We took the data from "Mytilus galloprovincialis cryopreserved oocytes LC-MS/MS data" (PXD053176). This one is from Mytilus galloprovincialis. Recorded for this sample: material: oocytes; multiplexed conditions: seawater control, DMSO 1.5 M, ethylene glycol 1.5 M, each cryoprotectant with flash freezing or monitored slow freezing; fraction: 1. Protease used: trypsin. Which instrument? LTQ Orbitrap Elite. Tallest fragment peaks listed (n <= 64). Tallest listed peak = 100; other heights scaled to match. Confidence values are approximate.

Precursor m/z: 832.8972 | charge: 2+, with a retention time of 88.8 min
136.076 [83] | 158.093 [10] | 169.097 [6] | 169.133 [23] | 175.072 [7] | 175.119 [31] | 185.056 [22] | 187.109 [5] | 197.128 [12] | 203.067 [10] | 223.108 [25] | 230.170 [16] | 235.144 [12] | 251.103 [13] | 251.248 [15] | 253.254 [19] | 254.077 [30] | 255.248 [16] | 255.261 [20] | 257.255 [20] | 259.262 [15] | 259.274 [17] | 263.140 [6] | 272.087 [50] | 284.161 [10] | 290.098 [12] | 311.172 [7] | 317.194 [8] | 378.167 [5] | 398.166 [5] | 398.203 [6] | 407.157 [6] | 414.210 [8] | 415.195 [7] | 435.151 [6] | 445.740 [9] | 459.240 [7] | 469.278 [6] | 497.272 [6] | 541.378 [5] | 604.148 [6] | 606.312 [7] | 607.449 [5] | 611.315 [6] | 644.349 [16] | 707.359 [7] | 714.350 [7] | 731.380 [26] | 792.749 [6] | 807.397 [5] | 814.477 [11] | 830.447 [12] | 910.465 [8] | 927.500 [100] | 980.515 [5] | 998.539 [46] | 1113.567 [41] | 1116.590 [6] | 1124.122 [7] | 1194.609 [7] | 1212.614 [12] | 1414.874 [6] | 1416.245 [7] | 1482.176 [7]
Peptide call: DSSYVDAPVSGGVNAAR (0.99)
PTMs: none | Chemical formula: C69H109N21O27 | Calculated monoisotopic mass: 1663.7802 Da | Error: -0.2 ppm | Share of listed intensity explained: 65%
Fragment annotation:
175.119: y1
317.194: y3
644.349: y7
731.380: y8
830.447: y9
927.500: y10
998.539: y11
1113.567: y12
203.067: b2
290.098: b3
158.093: y1-NH3
414.210: y4-NH3
714.350: y8-NH3
185.056: b2-H2O
272.087: b3-H2O
435.151: b4-H2O
175.072: a2
169.097: int(AP)
169.133: int(PV-CO)
187.109: int(VS)
197.128: int(PV)
223.108: int(SY-CO)
235.144: int(YV-CO)
251.103: int(SY)
263.140: int(YV)
284.161: int(PVS)
378.167: int(YVD)
398.203: int(PVSGG)
497.272: int(PVSGGV)
136.076: Imm-Y